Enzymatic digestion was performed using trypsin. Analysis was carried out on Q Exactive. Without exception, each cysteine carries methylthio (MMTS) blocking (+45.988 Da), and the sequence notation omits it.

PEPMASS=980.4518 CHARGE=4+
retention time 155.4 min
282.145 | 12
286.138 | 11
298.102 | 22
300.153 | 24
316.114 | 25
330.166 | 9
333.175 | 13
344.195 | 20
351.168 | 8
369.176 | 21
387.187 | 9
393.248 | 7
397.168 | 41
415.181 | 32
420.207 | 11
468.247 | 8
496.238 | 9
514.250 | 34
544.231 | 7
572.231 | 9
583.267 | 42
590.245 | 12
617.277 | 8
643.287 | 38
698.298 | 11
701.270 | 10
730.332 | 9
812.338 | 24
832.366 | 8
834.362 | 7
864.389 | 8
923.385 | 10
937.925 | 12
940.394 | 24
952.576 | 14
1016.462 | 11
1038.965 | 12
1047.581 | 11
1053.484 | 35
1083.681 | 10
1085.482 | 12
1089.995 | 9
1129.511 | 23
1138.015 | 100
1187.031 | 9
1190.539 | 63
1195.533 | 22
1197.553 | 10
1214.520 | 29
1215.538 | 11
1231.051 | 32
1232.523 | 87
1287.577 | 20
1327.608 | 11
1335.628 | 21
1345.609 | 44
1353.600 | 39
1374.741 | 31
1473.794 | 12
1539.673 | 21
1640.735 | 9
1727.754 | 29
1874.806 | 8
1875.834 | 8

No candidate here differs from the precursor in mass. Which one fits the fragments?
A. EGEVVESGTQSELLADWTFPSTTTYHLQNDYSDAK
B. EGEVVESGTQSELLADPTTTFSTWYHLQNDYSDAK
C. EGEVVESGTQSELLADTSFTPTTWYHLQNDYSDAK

Candidate B. How many b and y ions does each candidate match? 21 for A, 28 for B and 23 for C.

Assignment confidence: firm, 99%
Identified fragments: 286.14 is internal GEV, 298.10 is b3-H2O, 300.15 is internal LAD, 316.11 is b3, 330.17 is internal SEL, 333.18 is y3, 387.19 is a4, 397.17 is b4-H2O, 415.18 is b4, 420.21 is y4, 496.24 is b5-H2O, 514.25 is b5, 583.27 is y5, 643.29 is b6, 698.30 is y6, 730.33 is b7, 812.34 is y7, 864.39 is y14^2+, 923.39 is y8-NH3, 937.93 is y15^2+, 940.39 is y8, 1016.46 is b10, 1038.97 is y17^2+, 1053.48 is y9, 1085.48 is b11-H2O, 1129.51 is y19-NH3^2+, 1138.02 is y19^2+, 1187.03 is y20-NH3^2+, 1190.54 is y10, 1195.53 is y20^2+, 1214.52 is b12-H2O, 1231.05 is y21^2+, 1232.52 is b12, 1287.58 is y22^2+, 1327.61 is b13-H2O, 1335.63 is y23-NH3^2+, 1345.61 is b13, 1353.60 is y11, 1539.67 is y12, 1640.74 is y13, 1727.75 is y14, 1874.81 is y15